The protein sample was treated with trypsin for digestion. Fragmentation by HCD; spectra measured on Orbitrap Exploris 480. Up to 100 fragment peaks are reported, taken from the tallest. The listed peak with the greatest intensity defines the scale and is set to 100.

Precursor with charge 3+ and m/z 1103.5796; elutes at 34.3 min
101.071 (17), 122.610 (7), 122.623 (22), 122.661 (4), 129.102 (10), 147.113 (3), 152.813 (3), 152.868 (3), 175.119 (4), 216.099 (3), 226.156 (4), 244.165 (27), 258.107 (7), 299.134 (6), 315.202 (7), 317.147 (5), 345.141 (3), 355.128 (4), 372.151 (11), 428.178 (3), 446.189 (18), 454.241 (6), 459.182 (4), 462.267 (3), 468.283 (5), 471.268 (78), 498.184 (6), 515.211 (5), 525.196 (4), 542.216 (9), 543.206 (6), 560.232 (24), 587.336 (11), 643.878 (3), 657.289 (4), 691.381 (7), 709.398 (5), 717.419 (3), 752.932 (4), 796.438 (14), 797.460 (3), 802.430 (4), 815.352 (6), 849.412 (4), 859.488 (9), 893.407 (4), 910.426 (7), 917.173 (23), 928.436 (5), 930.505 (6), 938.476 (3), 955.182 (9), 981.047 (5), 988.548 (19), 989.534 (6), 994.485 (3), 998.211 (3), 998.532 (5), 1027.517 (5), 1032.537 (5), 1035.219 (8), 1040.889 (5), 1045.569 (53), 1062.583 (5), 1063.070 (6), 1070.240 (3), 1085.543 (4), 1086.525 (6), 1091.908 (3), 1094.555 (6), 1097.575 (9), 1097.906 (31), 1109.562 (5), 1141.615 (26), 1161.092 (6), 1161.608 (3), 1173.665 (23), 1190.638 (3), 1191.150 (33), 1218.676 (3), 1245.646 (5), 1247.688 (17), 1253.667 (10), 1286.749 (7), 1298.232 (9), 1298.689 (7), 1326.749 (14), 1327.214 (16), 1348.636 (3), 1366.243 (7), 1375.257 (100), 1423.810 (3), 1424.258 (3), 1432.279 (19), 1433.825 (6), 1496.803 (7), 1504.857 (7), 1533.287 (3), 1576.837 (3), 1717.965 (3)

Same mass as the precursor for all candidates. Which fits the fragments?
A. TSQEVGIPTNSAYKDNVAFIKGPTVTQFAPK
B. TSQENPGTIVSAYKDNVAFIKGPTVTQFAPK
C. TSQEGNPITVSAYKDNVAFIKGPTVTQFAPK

B, sequence TSQENPGTIVSAYKDNVAFIKGPTVTQFAPK. Compare the matched b and y ions: 29 for A, 36 for B and 32 for C.

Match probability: 0.99
Assignments:
* 101.07 = immonium Q
* 129.10 = y1-H2O
* 147.11 = y1
* 216.10 = int SQ
* 226.16 = y2-H2O
* 244.17 = y2
* 258.11 = int QE
* 299.13 = b3-H2O
* 315.20 = y3
* 317.15 = b3
* 345.14 = int SQE
* 372.15 = int QEN
* 428.18 = b4-H2O
* 446.19 = b4
* 459.18 = int SQEN
* 462.27 = y4
* 468.28 = int PGTIV
* 542.22 = b5-H2O
* 543.21 = b5-NH3
* 560.23 = b5
* 587.34 = y11++
* 643.88 = y12++
* 657.29 = b6
* 691.38 = y6
* 717.42 = y13++
* 752.93 = y14++
* 815.35 = b8
* 859.49 = y16++
* 910.43 = b9-H2O
* 928.44 = b9
* 981.05 = y18++
* 988.55 = y9
* 1027.52 = b10
* 1040.89 = y29+++
* 1045.57 = y10
* 1062.58 = y19++
* 1097.58 = prec-H2O+++
* 1097.91 = prec-NH3+++
* 1141.62 = y21++
* 1161.09 = b22++
* 1173.67 = y11
* 1191.15 = y22++
* 1247.69 = y23++
* 1286.75 = y12
* 1298.23 = y24++
* 1348.64 = b13
* 1366.24 = y26-H2O++
* 1375.26 = y26++
* 1432.28 = y27++
* 1433.83 = y13
* 1496.80 = y28++
* 1504.86 = y14
* 1533.29 = b29++
* 1717.97 = y16